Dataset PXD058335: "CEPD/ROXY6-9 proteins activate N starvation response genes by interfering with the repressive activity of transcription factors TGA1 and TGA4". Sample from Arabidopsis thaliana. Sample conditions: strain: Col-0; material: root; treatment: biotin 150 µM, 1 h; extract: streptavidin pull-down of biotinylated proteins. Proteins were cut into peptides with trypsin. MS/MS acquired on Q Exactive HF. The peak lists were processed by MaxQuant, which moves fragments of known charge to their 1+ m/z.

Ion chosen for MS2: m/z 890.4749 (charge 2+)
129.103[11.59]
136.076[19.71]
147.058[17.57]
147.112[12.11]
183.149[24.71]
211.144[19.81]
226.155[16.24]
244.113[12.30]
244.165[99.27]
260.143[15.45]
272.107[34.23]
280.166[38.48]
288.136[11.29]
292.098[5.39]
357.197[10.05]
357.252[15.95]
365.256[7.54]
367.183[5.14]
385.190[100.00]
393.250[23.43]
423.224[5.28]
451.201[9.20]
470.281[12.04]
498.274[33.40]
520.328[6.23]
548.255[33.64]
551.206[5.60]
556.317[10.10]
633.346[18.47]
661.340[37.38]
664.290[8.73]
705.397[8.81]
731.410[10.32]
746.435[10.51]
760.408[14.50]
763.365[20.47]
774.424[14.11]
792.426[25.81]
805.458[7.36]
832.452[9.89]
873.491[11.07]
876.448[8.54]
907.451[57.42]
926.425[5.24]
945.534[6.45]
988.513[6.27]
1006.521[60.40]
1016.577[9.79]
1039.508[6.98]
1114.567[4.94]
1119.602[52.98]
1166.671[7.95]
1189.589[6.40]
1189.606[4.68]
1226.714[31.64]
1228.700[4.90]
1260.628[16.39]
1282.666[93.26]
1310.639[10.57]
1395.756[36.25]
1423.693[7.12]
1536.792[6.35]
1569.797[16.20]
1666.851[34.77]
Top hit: LPC[Propionamide]IYLVDSGGAYLPK, 90%
Modified residues: propionamide on C3
Formula: C83H130N18O23S
Monoisotopic mass: 1778.9277 Da
Backbone bonds with an ion: 14 of 15
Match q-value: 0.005
Explained peaks: y1-H2O+ at 129.10, imm. Y at 136.08, y1+ at 147.11, a2+ at 183.15, b2+ at 211.14, y2-H2O+ at 226.16, int. PC[Propionamide]-CO at 244.11, y2+ at 244.17, int. C[Propionamide]I-CO at 260.14, int. PC[Propionamide] at 272.11, int. C[Propionamide]I at 288.14, a3+ at 357.20, y3+ at 357.25, b3-H2O+ at 367.18, b3+ at 385.19, int. C[Propionamide]IY at 451.20, a4+ at 470.28, b4+ at 498.27, int. PC[Propionamide]IY at 548.26, a5+ at 633.35, b5+ at 661.34, y7+ at 705.40, int. PC[Propionamide]IYLV at 760.41, b6+ at 774.42, y8+ at 792.43, b7+ at 873.49, y9+ at 907.45, b8+ at 988.51, y10+ at 1006.52, b10-H2O+ at 1114.57, y11+ at 1119.60, b11+ at 1189.59, b12+ at 1260.63, y12+ at 1282.67, y13+ at 1395.76, b13+ at 1423.69, y14+ at 1569.80, y15+ at 1666.85